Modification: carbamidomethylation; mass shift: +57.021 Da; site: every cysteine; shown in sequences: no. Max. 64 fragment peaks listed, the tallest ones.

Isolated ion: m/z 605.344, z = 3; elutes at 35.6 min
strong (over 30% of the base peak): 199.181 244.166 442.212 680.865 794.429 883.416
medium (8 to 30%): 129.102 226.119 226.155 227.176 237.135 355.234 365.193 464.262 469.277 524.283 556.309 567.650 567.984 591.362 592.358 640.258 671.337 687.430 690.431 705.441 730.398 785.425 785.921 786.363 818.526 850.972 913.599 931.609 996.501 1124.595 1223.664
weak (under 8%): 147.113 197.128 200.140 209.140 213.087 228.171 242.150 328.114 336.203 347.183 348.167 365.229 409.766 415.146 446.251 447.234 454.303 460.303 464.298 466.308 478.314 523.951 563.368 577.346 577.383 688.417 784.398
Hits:
  IIQVHVKIPDDSPQPK - secure
PTMs: none
Chemical formula: C82H136N22O24
Share of listed intensity explained: 88%
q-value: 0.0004
From protein: Magnesium and cobalt efflux protein CorC (corC, P0AE80)
Residues: 274-289
Protein's organism: Escherichia coli
Order taken from the database: P13-Q14
Fragment annotation: 129.10 y1-H2O; 147.11 y1; 199.18 a2; 209.14 int(VH-CO); 213.09 int(PD); 226.12 int(PQ); 226.16 y2-H2O; 227.18 b2; 228.17 int(VK); 237.14 int(VH); 242.15 int(IQ); 244.17 y2; 328.11 int(PDD); 336.20 int(VHV); 355.23 b3; 365.19 int(QVH); 365.23 int(HVK); 409.77 b7++; 415.15 int(PDDS); 442.21 y8++; 454.30 b4; 464.26 int(QVHV); 464.30 int(VHVK); 466.31 b8++; 469.28 y4; 478.31 int(HVKI); 556.31 y5; 563.37 a5; 567.65 y15+++; 567.98 y15+++ iso1; 591.36 b5; 640.26 int(PDDSPQ); 671.34 y6; 680.87 y12++; 690.43 b6; 730.40 y13++; 785.43 y14-H2O++; 785.92 y14-H2O++ iso1; 786.36 y7; 794.43 y14++; 818.53 b7; 850.97 y15++; 883.42 y8; 913.60 b8-H2O; 931.61 b8; 996.50 y9; 1124.60 y10; 1223.66 y11

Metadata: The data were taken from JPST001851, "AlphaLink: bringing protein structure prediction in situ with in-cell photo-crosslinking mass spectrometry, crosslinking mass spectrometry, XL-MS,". This one is from Escherichia coli. The sample: run type: fraction series; strain: K12; material: cells; treatment: photo-leucine labelling and in-cell UV crosslinking; dose: 0.75 mM photo-leucine; time: 22 h growth; medium: M9 minimal medium with 0.2% glucose; extract: membrane fraction, crosslinked peptides enriched by SCX and SEC; fraction: SCX20_SEC10. Proteolytic enzyme: trypsin. Measured on Orbitrap Fusion Lumos.